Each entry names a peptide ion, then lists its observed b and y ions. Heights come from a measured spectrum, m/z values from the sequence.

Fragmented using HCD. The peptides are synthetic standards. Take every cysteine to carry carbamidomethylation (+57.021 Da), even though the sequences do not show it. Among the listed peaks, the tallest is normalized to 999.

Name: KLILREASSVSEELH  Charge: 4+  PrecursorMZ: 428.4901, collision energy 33
156.077	999	y1
242.186	18	b2
269.161	127	y2
307.643	27	y5^2+
355.270	7	b3
377.253	10	b6^2+
398.203	71	y3
412.771	23	b7^2+
456.287	49	b8^2+
499.803	89	b9^2+
519.294	6	b14^3+
527.246	48	y4
549.338	9	b10^2+
592.854	5	b11^2+
614.278	132	y5
824.535	7	b7
911.567	9	b8
998.599	13	b9

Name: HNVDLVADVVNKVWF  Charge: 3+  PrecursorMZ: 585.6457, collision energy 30
166.086	999	y1
252.109	214	b2
290.148	67	b5^2+
339.682	248	b6^2+
351.178	93	b3
352.166	191	y2
375.201	89	b7^2+
466.204	224	b4
482.248	80	b9^2+
579.289	941	b5
678.357	607	b6
693.372	429	y5
702.386	354	b13^2+
702.880	305	y12^2+
749.394	162	b7
792.440	222	y6
795.425	79	b14^2+
864.421	739	b8
963.489	273	b9
1006.536	49	y8
1062.558	150	b10
1077.573	54	y9
1176.601	86	b11

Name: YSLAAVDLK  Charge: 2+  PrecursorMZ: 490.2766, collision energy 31
147.113	283	y1
251.103	563	b2
260.197	491	y2
364.187	49	b3
365.229	58	y7^2+
375.224	210	y3
435.224	32	b4
474.292	147	y4
506.261	76	b5
545.329	520	y5
616.366	999	y6
729.451	886	y7
816.483	712	y8

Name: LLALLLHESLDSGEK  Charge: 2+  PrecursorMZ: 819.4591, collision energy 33
147.113	420	y1
227.175	647	b2
298.213	999	b3
333.177	73	y3
411.297	510	b4
420.209	404	y4
501.230	162	y9^2+
524.381	251	b5
535.236	117	y5
614.314	221	y11^2+
706.375	219	y13^2+
735.352	399	y7
774.524	103	b7
864.395	300	y8
1001.453	617	y9
1114.537	567	y10
1227.622	206	y11
1340.706	100	y12
1411.743	157	y13

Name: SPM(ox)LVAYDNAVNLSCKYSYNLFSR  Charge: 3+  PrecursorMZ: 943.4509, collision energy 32
175.119	246	y1
185.092	199	b2
262.151	208	y2
332.127	576	b3
409.219	230	y3
445.212	999	b4
522.303	101	y4
544.280	273	b5
615.317	232	b6
636.346	217	y5
712.835	94	y11^2+
778.380	100	b7
799.410	215	y6
826.398	152	y13^2+
875.933	211	y14^2+
886.442	482	y7
911.451	121	y15^2+
968.473	164	y16^2+
1025.986	201	y17^2+
1049.505	713	y8
1107.518	209	y18^2+
1177.600	156	y9
1192.571	207	y20^2+
1337.631	216	y10
1424.663	451	y11
1537.747	204	y12
1651.790	373	y13

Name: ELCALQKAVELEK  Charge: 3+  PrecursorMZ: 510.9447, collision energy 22
147.113	24	y1
243.134	36	b2
276.155	14	y2
309.179	28	y5^2+
344.697	5	y6^2+
389.239	39	y3
403.165	3	b3
408.745	131	y7^2+
457.742	8	b8^2+
472.774	142	y8^2+
518.282	176	y4
529.316	398	y9^2+
564.835	999	y10^2+
571.797	4	b10^2+
587.286	4	b5
617.350	181	y5
644.850	784	y11^2+
688.388	80	y6
701.392	32	y12^2+
816.483	19	y7
944.541	7	y8

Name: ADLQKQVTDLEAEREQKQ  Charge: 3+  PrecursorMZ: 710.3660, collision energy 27
147.076	999	y1
187.071	140	b2
275.171	194	y2
300.155	243	b3
344.690	100	y5^2+
403.230	109	y3
428.214	260	b4
444.730	113	y7^2+
500.259	176	b9^2+
509.252	53	y8^2+
532.273	61	y4
556.309	57	b5
556.801	89	b10^2+
565.794	283	y9^2+
621.322	106	b11^2+
623.307	93	y10^2+
673.831	174	y11^2+
684.367	275	b6
688.374	162	y5
723.365	248	y12^2+
783.436	220	b7
787.394	463	y13^2+
799.413	124	b14^2+
817.416	116	y6
851.442	719	y14^2+
863.934	278	b15^2+
888.453	237	y7
915.471	344	y15^2+
927.963	367	b16^2+
992.011	537	b17^2+
999.511	326	b9
1017.496	239	y8
1112.595	87	b10
1346.655	76	y11

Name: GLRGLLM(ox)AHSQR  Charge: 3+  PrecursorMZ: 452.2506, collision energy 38
171.113	174	b2
175.119	862	y1
264.138	430	y4^2+
299.656	96	y5^2+
303.178	132	y2
327.214	90	b3
373.174	106	y6^2+
384.235	108	b4
390.210	999	y3
497.319	475	b5
527.268	608	y4
598.306	439	y5
610.404	423	b6
757.439	79	b7